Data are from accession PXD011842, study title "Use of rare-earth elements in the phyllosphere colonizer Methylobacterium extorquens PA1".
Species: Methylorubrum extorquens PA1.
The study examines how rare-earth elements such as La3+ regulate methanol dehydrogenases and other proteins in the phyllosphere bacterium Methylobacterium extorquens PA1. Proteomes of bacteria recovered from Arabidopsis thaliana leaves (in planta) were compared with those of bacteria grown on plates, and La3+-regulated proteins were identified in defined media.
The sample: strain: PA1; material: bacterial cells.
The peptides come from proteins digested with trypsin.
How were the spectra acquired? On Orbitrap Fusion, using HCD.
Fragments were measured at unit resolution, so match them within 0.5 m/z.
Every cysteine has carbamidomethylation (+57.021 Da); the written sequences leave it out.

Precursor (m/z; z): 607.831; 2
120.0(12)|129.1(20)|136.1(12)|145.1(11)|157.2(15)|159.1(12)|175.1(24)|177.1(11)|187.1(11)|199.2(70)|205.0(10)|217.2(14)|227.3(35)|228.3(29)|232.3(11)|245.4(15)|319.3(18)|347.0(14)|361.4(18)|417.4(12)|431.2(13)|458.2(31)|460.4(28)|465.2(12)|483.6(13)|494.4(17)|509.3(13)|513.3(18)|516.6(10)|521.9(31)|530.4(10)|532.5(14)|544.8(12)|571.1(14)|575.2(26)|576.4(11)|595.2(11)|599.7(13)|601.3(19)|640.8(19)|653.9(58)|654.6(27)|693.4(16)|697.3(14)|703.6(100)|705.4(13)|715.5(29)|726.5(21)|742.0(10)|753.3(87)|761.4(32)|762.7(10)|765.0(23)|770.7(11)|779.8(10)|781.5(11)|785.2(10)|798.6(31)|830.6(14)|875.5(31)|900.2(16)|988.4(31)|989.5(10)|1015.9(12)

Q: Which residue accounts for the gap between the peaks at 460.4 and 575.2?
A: Here the gap is 114.8, a match for aspartate (D) with its residue mass of 115.0.

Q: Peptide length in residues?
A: A total of 10 residues.

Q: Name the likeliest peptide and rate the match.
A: {"IILNWDVEGR": "99%"}

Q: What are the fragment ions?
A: 175.1 is y1, 232.3 is y2, 361.4 is y3, 460.4 is y4, 575.2 is y5, 761.4 is y6, 875.5 is y7, 988.4 is y8, 227.3 is b2, 157.2 is y1-H2O, 199.2 is a2, 159.1 is immonium W, 576.4 is y5 M+1, 989.5 is y8 M+1